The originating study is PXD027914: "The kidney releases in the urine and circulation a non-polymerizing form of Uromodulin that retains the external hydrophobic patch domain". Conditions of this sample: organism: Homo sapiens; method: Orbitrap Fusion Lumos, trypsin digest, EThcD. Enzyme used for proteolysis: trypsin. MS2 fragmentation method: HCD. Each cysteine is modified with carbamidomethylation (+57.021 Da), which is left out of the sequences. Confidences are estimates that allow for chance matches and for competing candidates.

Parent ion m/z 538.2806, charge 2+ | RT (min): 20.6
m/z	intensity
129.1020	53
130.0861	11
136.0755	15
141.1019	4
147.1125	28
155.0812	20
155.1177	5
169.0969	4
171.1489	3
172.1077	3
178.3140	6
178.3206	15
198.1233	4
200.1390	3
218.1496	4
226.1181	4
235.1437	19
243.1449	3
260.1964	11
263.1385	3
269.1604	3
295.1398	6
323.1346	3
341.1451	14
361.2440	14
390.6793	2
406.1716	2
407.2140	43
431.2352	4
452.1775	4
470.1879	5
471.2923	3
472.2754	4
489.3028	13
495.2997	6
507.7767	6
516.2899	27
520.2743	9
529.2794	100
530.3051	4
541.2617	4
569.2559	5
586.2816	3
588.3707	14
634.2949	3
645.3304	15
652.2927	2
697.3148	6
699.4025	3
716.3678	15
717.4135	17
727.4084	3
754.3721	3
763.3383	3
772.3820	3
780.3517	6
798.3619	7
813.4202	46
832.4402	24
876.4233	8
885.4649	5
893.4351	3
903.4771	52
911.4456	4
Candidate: VYPADVQQR (confidence 99%)
Mods: none
Molecular formula: C47H74N14O15
Precursor mass error: +0.8 ppm
Matched intensity: 35%
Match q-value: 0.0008
Order not shown by the fragments: V1-Y2, A4-D5, Q7-R9
Peaks accounted for:
p-18^2: 529.2794
y7: 813.4202
y7^2: 407.2140
a2: 235.1437
y6: 716.3678
b6: 645.3304
immonium Y: 136.0755
y4: 530.3051
b2: 263.1385